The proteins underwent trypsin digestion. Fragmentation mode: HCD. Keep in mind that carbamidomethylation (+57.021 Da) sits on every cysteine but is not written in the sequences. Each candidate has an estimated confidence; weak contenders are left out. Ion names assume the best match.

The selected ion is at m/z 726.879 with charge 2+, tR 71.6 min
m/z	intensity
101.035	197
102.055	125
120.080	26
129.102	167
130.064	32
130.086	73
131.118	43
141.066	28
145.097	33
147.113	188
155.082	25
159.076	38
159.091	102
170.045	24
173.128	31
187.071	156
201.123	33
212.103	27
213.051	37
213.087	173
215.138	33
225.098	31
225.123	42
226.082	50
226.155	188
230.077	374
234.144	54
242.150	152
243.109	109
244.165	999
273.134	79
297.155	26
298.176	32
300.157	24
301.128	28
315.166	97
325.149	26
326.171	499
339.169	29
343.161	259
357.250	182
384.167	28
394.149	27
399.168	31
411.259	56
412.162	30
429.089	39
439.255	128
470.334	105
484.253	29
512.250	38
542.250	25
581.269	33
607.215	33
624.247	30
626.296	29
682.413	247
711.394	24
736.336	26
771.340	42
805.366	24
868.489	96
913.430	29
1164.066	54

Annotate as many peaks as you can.
y2 (244.165) | int PDL (326.171) | b2 (230.077) | b3 (343.161) | y6 (682.413) | b1 (101.035) | y1 (147.113) | y2-H2O (226.155) | y3 (357.250) | int PD (213.087) | y1-H2O (129.102) | int LQ (242.150) | int PDLL (439.255) | immonium E (102.055) | int QN (243.109) | y4 (470.334) | immonium W (159.091) | a3 (315.166) | y7 (868.489) | int NW-CO (273.134) | y1-NH3 (130.086) | b6 (771.340) | int WPDL (512.250) | int WPD (399.168) | int NW (301.128) | b3-H2O (325.149)

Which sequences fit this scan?
[+43.0058]-GELQNWPDLLPK
Assignment confidence: 0.99

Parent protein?
Transportin-1 (TNPO1, Q92973), residues 129 to 140.

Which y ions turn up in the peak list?
y1, y2, y3, y4, y6 and y7.